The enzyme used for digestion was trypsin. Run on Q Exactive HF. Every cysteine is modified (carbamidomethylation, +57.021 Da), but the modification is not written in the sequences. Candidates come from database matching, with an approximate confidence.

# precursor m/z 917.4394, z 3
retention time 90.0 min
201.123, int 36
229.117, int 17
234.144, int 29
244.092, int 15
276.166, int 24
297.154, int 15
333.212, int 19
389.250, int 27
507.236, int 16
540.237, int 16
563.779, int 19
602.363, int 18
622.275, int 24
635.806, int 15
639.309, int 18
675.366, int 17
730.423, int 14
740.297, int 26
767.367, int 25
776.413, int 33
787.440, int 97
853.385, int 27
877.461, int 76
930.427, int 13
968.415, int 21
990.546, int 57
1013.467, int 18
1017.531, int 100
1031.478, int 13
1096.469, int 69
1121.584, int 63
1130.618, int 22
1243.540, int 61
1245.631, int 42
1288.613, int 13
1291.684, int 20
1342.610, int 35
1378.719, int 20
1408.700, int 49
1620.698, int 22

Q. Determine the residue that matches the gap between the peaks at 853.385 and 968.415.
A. The gap comes to 115.030. The residue that fits is aspartate (D), residue mass 115.027.

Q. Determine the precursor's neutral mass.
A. It comes to 2749.296 Da, via (m/z − 1.00728) × 3.

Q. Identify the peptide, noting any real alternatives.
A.
1. HYFYELDQFVYDITEGQNVITR (prob. 0.99)

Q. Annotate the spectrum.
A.
| m/z | ion |
|---|---|
| 201.123 | internal LD-CO |
| 229.117 | internal LD |
| 244.092 | internal DQ |
| 276.166 | y2 |
| 389.250 | y3 |
| 602.363 | y5 |
| 622.275 | b9^2+ |
| 730.423 | y6 |
| 740.297 | b5 |
| 787.440 | y7 |
| 853.385 | b6 |
| 968.415 | b7 |
| 1017.531 | y9 |
| 1096.469 | b8 |
| 1130.618 | y10 |
| 1243.540 | b9 |
| 1245.631 | y11 |
| 1288.613 | b21^2+ |
| 1342.610 | b10 |
| 1408.700 | y12 |
| 1620.698 | b12 |

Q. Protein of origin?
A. Uncharacterized protein (A0A7M7G0T6), residues 551 to 572.